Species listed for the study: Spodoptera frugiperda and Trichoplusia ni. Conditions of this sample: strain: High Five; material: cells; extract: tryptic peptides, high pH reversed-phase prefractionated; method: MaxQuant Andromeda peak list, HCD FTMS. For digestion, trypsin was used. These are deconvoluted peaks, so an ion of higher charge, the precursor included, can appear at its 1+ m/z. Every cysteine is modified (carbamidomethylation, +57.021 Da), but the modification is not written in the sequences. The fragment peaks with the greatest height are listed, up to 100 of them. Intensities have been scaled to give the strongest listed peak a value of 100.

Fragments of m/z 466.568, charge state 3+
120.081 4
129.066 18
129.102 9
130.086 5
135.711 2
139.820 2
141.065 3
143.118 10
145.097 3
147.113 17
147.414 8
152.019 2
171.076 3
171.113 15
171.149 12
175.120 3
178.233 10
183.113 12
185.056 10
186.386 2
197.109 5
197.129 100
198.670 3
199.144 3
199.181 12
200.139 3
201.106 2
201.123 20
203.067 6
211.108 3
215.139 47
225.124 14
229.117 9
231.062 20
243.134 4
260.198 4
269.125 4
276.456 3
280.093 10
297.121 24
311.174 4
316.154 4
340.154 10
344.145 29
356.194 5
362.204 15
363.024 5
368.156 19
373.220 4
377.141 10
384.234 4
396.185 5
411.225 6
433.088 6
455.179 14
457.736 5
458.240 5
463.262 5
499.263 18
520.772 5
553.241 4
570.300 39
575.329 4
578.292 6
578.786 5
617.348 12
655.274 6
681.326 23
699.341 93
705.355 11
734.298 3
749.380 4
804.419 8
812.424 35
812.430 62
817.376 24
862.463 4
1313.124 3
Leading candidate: EIDDLIEAHSQK [high, 99%]
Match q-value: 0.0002; Precursor neutral mass: 1396.682 Da
Assigned peaks:
129.102: y1-H2O
130.086: y1-NH3
147.113: y1
215.139: a2
225.124: b2-H2O
243.134: b2
340.154: b3-H2O
344.145: internal IDD
362.204: y3
455.179: b4-H2O
463.262: y8 2+
499.263: y4
520.772: y9 2+
570.300: y5
578.292: y10 2+
681.326: y6-H2O
699.341: y6
812.424: y7